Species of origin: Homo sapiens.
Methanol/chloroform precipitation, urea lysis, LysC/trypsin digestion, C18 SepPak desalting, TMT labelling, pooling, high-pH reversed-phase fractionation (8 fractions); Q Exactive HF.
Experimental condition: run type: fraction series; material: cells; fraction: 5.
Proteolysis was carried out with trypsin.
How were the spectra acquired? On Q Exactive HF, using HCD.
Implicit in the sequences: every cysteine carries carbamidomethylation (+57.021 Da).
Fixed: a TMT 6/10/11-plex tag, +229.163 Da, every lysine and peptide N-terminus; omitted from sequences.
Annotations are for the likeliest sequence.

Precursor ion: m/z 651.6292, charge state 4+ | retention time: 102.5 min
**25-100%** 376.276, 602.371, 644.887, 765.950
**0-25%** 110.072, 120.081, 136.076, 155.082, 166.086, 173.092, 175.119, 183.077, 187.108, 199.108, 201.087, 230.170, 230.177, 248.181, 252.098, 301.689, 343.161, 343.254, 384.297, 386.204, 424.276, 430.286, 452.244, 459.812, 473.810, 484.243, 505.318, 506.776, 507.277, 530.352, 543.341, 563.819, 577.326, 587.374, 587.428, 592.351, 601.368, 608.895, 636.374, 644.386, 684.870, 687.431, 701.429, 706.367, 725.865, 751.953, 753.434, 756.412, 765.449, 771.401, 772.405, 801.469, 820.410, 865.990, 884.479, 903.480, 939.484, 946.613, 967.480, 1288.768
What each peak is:
136.076	Imm-Y
173.092	internal EA-CO
183.077	internal EA-H2O
201.087	internal EA
230.170	whole tag
301.689	y3++
343.161	internal LND
376.276	y1
424.276	b3++
473.810	b4++
505.318	y2
530.352	b5++
587.374	b6++
587.428	b1
602.371	y3
636.374	b7-NH3++
644.887	b7++
701.429	b8++
765.950	b9++
801.469	b10++
865.990	b11++
946.613	b4
1288.768	b7
Putative peptide: KPYVLNDLEAEASLPEK
Chance of being right: 99%
Intensity explained: 71%
From protein: Nucleolar protein 16 (NOP16, Q9Y3C1)
Order taken from the database: P2-Y3, A12-L14